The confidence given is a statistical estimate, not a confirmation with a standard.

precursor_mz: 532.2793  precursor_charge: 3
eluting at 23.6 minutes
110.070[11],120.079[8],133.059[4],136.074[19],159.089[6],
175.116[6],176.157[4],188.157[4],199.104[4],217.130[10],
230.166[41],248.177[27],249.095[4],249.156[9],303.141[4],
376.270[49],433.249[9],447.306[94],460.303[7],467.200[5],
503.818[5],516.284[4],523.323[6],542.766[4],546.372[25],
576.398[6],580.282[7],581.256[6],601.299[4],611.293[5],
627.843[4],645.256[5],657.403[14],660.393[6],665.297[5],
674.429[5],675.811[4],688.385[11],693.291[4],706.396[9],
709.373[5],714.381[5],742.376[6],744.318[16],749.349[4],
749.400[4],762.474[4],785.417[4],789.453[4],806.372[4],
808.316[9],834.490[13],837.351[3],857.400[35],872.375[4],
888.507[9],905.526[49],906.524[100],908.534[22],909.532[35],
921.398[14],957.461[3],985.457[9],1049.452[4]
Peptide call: IYRM[Oxidation]PEDQVAK[TMT6plex]
Certainty: 0.99
Molecular formula: C67[13C]4H116N17[15N]O21S; Intensity explained: 44%; Backbone bonds with an ion: 7 of 10; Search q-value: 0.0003; Species: Mus musculus; Measured neutral mass: 1593.816 Da
Ions assigned:
| m/z | ion |
|---|---|
| 136.074 | Imm-Y |
| 217.130 | b_3++ |
| 230.166 | cleaved tag |
| 249.156 | a_2 |
| 376.270 | y_1 |
| 433.249 | b_3 |
| 447.306 | y_2 |
| 467.200 | int. YRM[Oxidation] |
| 516.284 | b_4-CH4SO |
| 546.372 | y_3 |
| 580.282 | b_4 |
| 657.403 | y_4-NH3 |
| 674.429 | y_4 |
| 742.376 | b_6-CH4SO |
| 789.453 | y_5 |
| 806.372 | b_6 |
| 857.400 | b_7-CH4SO |
| 921.398 | b_7 |
| 985.457 | b_8-CH4SO |
| 1049.452 | b_8 |

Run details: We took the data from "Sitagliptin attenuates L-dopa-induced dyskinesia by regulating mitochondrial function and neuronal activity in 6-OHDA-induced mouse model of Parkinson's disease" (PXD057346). Species: Mus musculus. The sample: run type: fraction series; material: striatum; mixed conditions: vehicle + L-dopa and sitagliptin + L-dopa; fraction: fraction 01. Protease: trypsin. Spectra from Orbitrap Exploris 240, fragmentation method HCD.